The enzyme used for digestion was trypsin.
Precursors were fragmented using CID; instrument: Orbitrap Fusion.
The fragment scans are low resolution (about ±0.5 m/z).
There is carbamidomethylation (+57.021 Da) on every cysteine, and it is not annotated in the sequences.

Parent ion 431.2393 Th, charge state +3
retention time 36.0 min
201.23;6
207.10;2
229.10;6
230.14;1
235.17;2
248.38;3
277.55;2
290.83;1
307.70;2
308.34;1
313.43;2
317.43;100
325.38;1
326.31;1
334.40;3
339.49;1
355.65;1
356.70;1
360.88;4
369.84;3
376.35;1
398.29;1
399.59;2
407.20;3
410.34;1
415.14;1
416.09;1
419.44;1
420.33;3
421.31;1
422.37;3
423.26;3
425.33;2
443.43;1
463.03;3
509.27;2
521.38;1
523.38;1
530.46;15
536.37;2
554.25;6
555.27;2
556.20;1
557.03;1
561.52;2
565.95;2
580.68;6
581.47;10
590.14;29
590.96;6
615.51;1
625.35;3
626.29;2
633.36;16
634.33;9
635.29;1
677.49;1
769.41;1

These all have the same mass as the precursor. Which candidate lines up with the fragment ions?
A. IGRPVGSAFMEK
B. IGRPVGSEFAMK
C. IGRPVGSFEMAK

The answer is A.

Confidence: 0.99
What each peak is: 334.40 = b7^2 | 369.84 = b8^2 | 536.37 = y4-H2O | 554.25 = y4 | 555.27 = y4 M+1 | 590.14 = y11^2 | 625.35 = y5 | 626.29 = y5 M+1